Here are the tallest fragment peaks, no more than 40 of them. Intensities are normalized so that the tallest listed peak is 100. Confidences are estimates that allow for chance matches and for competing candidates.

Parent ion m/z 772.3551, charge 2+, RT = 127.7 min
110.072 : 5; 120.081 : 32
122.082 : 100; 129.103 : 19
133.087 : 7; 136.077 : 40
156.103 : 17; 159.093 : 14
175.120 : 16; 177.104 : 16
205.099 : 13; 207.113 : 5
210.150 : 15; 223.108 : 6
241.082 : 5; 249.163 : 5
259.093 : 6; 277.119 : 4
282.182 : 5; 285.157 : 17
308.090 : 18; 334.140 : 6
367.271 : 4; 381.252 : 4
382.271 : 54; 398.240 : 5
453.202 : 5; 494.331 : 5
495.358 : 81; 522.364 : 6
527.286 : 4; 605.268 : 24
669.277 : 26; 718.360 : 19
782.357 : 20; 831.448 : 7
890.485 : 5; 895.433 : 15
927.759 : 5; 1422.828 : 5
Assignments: 175.120 -> y1, 453.202 -> y3, 669.277 -> y5, 782.357 -> y6, 895.433 -> y7, 205.099 -> b2, 334.140 -> b3, 718.360 -> y6-CH4SO, 831.448 -> y7-CH4SO, 177.104 -> a2, 120.081 -> F immonium, 159.093 -> W immonium
Best candidate: GFEEWLLSEM[Oxidation]MR (prob. 0.50) / GFEEWLLSEMM[Oxidation]R (prob. 0.50)
Too few site-determining ions to place the modification firmly.

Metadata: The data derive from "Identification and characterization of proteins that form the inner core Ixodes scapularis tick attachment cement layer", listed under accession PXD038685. Organisms in this study: Ixodes scapularis and Oryctolagus cuniculus. Experimental condition: extract: urea protein extract, trypsin digest. Protease used: trypsin. Spectra from Q Exactive HF.